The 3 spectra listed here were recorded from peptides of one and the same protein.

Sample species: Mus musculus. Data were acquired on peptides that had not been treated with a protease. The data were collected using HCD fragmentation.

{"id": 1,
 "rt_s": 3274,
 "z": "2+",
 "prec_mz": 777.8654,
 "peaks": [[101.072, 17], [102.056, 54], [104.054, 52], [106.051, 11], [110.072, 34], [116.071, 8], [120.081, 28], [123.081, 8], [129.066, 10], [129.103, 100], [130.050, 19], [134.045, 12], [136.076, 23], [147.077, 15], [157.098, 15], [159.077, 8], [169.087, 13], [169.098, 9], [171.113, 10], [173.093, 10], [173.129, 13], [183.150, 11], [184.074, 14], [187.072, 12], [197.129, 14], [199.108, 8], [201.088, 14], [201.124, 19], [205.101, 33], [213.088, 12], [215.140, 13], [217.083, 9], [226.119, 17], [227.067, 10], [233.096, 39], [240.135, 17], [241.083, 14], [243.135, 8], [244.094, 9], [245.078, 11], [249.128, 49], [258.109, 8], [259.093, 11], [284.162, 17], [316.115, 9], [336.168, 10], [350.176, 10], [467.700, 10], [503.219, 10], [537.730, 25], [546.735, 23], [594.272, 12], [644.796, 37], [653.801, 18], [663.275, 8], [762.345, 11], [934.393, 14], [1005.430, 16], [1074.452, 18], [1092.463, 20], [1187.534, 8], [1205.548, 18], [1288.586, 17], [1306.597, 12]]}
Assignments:
  249.128 y2 +MV
  350.176 y3 +T
  199.108 b2 +PT
  336.168 b3 +H
  663.275 b6 +PDD
  762.345 b7 +V
  934.393 b9 +GD
  467.700 b9^2
  1005.430 b10 +A
  503.219 b10^2
  1092.463 b11 +S
  546.735 b11^2
  1205.548 b12 +L
  1306.597 b13 +T
  653.801 b13^2
  1074.452 b11-18
  537.730 b11-18^2
  1187.534 b12-18
  594.272 b12-18^2
  1288.586 b13-18
  644.796 b13-18^2
  171.113 a2
  244.094 GDA internal
  104.054 imm(M)
  110.072 imm(H)
Rank 1: PTHPDDVGDASLTMV
Estimated confidence: firm, 99%

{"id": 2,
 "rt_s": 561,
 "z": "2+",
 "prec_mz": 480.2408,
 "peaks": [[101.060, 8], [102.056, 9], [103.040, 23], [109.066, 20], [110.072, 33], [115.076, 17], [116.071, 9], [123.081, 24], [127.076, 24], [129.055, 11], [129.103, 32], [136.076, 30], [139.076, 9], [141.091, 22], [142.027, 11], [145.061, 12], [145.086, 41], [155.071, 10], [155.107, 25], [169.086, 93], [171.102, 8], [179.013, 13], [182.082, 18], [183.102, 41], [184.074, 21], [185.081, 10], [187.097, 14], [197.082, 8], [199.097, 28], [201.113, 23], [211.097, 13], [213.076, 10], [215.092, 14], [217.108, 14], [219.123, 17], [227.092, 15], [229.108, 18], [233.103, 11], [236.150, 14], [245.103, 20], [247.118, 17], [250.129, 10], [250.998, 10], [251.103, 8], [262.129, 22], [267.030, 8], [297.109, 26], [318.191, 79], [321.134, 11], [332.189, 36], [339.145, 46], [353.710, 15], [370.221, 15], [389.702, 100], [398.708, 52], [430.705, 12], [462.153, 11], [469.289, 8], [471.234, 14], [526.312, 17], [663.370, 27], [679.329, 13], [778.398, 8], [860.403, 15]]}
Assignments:
  182.082 y1 +Y
  297.109 y2 +D
  860.403 y7
  430.705 y7^2
  370.221 b3 +VNR
  469.289 b4 +V
  526.312 b5 +G
  663.370 b6 +H
  332.189 b6^2
  778.398 b7 +D
  389.702 b7^2
  471.234 p-18^2
  110.072 imm(H)
  136.076 imm(Y)
Rank 1: VNRVGHDY
Estimated confidence: firm, 99%

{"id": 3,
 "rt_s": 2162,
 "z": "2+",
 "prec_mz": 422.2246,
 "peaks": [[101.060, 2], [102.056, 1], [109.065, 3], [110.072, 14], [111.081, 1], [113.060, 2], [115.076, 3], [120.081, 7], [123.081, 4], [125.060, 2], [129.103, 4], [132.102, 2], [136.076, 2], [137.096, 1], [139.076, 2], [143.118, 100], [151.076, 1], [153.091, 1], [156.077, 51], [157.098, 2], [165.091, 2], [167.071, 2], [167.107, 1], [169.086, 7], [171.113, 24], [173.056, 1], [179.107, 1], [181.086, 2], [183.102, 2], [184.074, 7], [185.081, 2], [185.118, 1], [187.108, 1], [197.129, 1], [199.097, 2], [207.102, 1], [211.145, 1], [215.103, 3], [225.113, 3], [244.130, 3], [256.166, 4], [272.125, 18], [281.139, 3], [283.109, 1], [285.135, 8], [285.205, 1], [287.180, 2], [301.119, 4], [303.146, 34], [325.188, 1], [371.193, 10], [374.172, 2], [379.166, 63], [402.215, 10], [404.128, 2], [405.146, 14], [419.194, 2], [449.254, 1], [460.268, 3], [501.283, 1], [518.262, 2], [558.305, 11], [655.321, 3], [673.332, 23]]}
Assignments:
  156.077 y1 +H
  303.146 y2 +F
  402.215 y3 +V
  501.283 y4 +V
  558.305 y5 +G
  673.332 y6 +D
  171.113 b2 +AV
  285.135 y2-18
  655.321 y6-18
  143.118 a2
  129.103 GV-28 internal
  157.098 GV internal
  173.056 DG internal
  187.108 VD-28 internal
  215.103 VD internal
  256.166 GVV internal
  272.125 VDG internal
  371.193 VDGV internal
  110.072 imm(H)
  120.081 imm(F)
Rank 1: AVDGVVFH
Estimated confidence: firm, 99%

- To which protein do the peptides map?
  Versican core protein (Vcan, Q62059).